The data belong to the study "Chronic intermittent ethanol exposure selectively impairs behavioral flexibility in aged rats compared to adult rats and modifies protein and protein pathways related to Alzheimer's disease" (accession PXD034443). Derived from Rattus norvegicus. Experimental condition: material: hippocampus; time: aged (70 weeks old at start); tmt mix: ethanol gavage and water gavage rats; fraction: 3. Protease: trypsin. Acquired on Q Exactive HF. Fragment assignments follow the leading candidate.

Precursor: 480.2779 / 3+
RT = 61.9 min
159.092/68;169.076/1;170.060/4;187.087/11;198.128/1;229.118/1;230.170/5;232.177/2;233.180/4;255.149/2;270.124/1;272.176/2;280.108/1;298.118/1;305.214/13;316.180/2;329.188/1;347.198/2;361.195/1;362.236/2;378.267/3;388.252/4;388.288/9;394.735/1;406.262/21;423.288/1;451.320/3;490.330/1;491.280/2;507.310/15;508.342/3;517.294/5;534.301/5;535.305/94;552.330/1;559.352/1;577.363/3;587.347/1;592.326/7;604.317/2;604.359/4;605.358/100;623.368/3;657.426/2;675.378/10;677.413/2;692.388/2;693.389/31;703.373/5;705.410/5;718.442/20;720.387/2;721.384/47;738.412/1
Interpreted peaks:
mz,ion
159.092,immonium W
305.214,whole tag
378.267,a1
406.262,b1
451.320,y1
490.330,y2-H2O
507.310,a2
508.342,y2
535.305,b2
587.347,y3-H2O
605.358,y3
693.389,a3
703.373,b3-H2O
718.442,y4
721.384,b3
Possible identities:
1) (+304.21)-TEWLD(-18.01)GK(+304.21) 0.90
Modifications: a TMTpro tag on the N-terminus, dehydration on D5 and a TMTpro tag on K7; Error: +0.4 ppm; Share of listed intensity explained: 78%; Cleavages seen: 6 of 6; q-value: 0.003